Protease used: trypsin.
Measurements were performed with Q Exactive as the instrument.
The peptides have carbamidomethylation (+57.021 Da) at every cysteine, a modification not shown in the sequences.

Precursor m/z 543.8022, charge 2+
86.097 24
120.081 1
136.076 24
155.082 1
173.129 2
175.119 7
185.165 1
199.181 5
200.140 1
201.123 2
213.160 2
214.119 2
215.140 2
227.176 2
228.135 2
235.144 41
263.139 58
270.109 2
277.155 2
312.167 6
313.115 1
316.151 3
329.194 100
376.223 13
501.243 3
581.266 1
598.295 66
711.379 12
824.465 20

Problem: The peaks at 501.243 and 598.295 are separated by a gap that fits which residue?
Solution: Difference 97.052, in line with proline (P) (residue mass 97.053).

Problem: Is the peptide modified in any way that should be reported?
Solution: The answer is no.

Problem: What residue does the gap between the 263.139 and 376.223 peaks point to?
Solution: The residue mass of leucine or isoleucine (L/I) is 113.084, which matches the gap of 113.084.

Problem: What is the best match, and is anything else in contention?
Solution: YVILPGDPGR (99%)

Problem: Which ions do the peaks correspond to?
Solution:
- imm L/I, 86.097
- imm Y, 136.076
- int PG, 155.082
- y1, 175.119
- int VI-CO, 185.165
- int IL-CO, 199.181
- int VI, 213.160
- int IL, 227.176
- a2, 235.144
- b2, 263.139
- int PGD, 270.109
- y3-NH3, 312.167
- y3, 329.194
- b3, 376.223
- y5, 501.243
- y6-NH3, 581.266
- y6, 598.295
- y7, 711.379
- y8, 824.465